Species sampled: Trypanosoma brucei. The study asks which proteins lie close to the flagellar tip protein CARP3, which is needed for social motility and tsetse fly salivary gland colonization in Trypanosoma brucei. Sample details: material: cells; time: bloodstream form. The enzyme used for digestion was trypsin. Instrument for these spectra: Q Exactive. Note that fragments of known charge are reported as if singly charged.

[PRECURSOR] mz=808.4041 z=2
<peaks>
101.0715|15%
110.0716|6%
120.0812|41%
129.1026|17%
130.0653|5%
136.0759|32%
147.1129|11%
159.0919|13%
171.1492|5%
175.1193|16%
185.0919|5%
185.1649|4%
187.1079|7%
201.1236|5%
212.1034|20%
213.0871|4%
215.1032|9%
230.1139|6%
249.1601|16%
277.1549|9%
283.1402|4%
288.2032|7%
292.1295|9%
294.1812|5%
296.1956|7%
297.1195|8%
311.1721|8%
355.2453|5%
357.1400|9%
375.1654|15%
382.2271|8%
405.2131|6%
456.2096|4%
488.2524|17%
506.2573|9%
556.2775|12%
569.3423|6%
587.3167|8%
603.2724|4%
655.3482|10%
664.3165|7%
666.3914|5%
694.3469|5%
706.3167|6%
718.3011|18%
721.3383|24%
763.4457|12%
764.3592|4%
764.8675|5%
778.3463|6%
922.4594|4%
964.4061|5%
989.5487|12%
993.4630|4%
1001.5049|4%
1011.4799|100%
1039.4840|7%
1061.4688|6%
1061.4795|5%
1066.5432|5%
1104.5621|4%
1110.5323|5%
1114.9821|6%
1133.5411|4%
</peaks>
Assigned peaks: 101.0715 -> Imm-Q, 120.0812 -> Imm-F, 129.1026 -> y1-H2O+, 136.0759 -> Imm-Y, 147.1129 -> y1+, 185.0919 -> internal PS, 187.1079 -> internal DV-CO, 201.1236 -> internal TV, 212.1034 -> internal QT-H2O, 215.1032 -> internal DV, 230.1139 -> internal QT, 249.1601 -> a2+, 277.1549 -> b2+, 292.1295 -> internal YQ, 294.1812 -> y2+, 357.1400 -> internal PSGD, 405.2131 -> b3+, 456.2096 -> internal PSGDV, 488.2524 -> b4-H2O+, 506.2573 -> b4+, 556.2775 -> y4+, 587.3167 -> b5-H2O+, 655.3482 -> y5+, 993.4630 -> y9-H2O+, 1011.4799 -> y9+
Hits:
* LYQTVPSGDVFDFK - 99%
Modifications: none; Chemical formula: C76H110N16O23; Error: +0.4 ppm; Matched intensity: 58%; Cleavages seen: 8 of 13; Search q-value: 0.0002; Protein: Proteasome subunit alpha type (Tb10.70.0850, Q38B02); Location: 145-158; Taxon: Trypanosoma brucei; Neutral mass: 1614.794 Da; Residues whose order the peaks leave open: L1-Y2, P6-D9, F11-D12